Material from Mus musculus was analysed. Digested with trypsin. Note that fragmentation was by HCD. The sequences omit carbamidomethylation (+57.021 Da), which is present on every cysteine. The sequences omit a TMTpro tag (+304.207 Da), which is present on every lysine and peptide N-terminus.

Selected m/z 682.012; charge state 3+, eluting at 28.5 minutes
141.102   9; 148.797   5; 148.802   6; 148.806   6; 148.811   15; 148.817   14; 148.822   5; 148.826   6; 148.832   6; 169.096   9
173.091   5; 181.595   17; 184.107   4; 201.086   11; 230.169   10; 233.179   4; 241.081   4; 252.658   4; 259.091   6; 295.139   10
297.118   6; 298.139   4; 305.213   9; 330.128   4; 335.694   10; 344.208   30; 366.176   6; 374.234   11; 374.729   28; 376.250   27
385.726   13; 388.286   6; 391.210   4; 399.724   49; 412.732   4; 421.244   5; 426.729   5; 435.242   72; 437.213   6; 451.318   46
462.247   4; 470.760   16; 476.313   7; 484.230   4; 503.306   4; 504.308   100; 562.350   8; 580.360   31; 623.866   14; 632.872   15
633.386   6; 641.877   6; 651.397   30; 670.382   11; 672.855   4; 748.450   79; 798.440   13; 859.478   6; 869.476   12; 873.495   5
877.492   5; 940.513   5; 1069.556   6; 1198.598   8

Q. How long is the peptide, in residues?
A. Length: 13 residues.

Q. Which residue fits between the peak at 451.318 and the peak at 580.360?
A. The match is glutamate (E): gap 129.042, residue mass 129.043.

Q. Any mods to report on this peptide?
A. Affirmative: phosphorylation on S4.

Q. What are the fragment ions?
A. 451.318 [y1+ +K], 580.360 [y2+ +E], 651.397 [y3+ +A], 748.450 [y4+ +P], 374.729 [y4++], 877.492 [y5+ +E], 376.250 [b1+ +A], 504.308 [b2+ +Q], 562.350 [y2-H2O+], 633.386 [y3-H2O+], 859.478 [y5-H2O+], 670.382 [b4-H3PO4+], 798.440 [b5-H3PO4+], 869.476 [b6-H3PO4+], 940.513 [b7-H3PO4+], 1069.556 [b8-H3PO4+], 1198.598 [b9-H3PO4+], 476.313 [a2+], 141.102 [int(PA-CO)], 169.096 [int(PA)], 173.091 [int(AE-CO)], 201.086 [int(AE)], 241.081 [int(EE-H2O)], 259.091 [int(EE)], 298.139 [int(EPA)], 330.128 [int(AEE)], 305.213 [tag ion]

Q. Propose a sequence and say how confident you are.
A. AQPS(+79.97)QAAEEPAEK [0.99]

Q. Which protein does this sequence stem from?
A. Proteasome subunit alpha type-1 (Psma1, Q9R1P4), residues 244 to 256.

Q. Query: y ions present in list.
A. y1, y2, y3, y4 and y5.

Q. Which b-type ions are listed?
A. b1 and b2.

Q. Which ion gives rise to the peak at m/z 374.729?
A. That peak, m/z 374.729, is y4++: the last 4 residues (PAEK), charge 2+.